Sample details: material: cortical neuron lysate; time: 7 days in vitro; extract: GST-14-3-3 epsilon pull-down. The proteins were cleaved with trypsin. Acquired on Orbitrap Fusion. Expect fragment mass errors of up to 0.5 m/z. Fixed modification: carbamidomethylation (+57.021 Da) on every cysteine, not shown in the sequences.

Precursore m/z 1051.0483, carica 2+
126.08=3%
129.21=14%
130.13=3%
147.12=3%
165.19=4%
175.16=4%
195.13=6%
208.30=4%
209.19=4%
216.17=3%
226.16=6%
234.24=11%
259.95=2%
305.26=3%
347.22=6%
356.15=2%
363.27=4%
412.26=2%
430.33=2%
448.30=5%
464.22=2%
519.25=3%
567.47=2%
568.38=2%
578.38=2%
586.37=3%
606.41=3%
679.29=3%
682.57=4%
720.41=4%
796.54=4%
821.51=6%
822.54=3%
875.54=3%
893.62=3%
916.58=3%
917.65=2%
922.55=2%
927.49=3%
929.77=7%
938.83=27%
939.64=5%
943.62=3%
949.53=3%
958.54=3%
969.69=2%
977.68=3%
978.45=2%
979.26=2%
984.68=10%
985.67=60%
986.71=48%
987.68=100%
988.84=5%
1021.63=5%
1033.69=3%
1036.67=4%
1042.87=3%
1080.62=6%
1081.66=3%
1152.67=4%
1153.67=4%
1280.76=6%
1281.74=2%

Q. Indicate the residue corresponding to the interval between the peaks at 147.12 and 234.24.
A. A difference of 87.12 is observed; it matches serine (S), residue mass 87.03.

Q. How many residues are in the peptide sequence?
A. It contains 22 residues.

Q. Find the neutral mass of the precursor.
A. By the relation M = (m/z − 1.00728) × 2, M is 2100.082 Da.

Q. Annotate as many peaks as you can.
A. y1 = 147.12; y2 = 234.24; y3 = 347.22; y4 = 448.30; y5 = 519.25; y6 = 606.41; y8 = 720.41; y10 = 949.53; y11 = 1080.62; y20^2 = 938.83; b2 = 226.16; b10 = 922.55; b11 = 1021.63; b12 = 1152.67; y1-18 = 129.21; y2-18 = 216.17; y4-18 = 430.33; b2-18 = 208.30; b3-18 = 305.26; y11 iso1 = 1081.66

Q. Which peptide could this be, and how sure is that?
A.
* KPPPATGTATVMQTGGSATLSK (confidence 0.99)

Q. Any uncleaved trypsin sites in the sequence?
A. No missed cleavages.

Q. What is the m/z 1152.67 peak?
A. At m/z 1152.67 the ion is b12, which denotes the first 12 residues (KPPPATGTATVM), charge 1+.

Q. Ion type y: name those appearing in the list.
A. y1, y2, y3, y4, y5, y6, y8, y10, y11 and y20.

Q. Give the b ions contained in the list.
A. b2, b10, b11 and b12.